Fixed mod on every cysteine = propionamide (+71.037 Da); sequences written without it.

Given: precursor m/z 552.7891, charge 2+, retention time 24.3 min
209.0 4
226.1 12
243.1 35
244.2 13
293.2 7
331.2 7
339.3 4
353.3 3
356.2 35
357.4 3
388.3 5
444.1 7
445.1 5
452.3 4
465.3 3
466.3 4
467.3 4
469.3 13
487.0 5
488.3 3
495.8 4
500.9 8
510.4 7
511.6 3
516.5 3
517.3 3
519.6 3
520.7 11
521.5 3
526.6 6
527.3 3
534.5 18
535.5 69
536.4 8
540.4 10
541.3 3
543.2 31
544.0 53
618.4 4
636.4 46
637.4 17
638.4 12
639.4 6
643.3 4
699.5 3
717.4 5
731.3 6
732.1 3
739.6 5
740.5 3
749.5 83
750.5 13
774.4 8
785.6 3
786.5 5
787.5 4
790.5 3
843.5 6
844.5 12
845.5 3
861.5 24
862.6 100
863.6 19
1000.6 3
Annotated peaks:
y2 244.2
y3 331.2
y4 388.3
y5 535.5
y6 636.4
y7 749.5
y8 862.6
y9++ 495.8
b2 243.1
b3 356.2
b4 469.3
b6 717.4
b7 774.4
b8 861.5
y5-H2O 517.3
y6-H2O 618.4
b2-NH3 226.1
b3-NH3 339.3
b4-NH3 452.3
b6-H2O 699.5
b8-H2O 843.5
y8-H2O or b8-NH3 844.5
precursor-H2O++ 544.0
b3 isotope 357.4
y5 isotope 536.4
y6 isotope 637.4
y7 isotope 750.5
y8 isotope 863.6
Possible sequences:
- NQILTM(ox)GSPK (0.99)
Modified residues: oxidation on M6 | Calculated mass: 1103.5645 Da | Share of listed intensity explained: 74% | Observed mass: 1103.564 Da | Order not fixed by the main ion series: P9-K10

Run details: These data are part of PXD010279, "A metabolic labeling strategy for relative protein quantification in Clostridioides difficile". Species of origin: Clostridioides difficile 630. The study establishes 15N metabolic labeling for relative protein quantification in Clostridioides difficile 630Δerm. Cytosolic proteomes of cells grown in complex medium (BHI) and two minimal media (CDMM, CDCM), harvested in late exponential and early stationary phase in biological triplicates, were spiked with a 15N-labelled heavy standard and compared with label-free quantification (NSAF, LFQ). Conditions of this sample: strain: 630Δerm; material: cells; extract: cytosolic protein fraction; medium: brain heart infusion (BHI) complex medium; time: late exponential phase; internal standard: 15N-labelled cells grown on 15N-CDCM. Protease for the digest: trypsin. MS2 spectra: CID, acquired on LTQ Orbitrap Velos. Fragment m/z values are accurate only to about 0.5.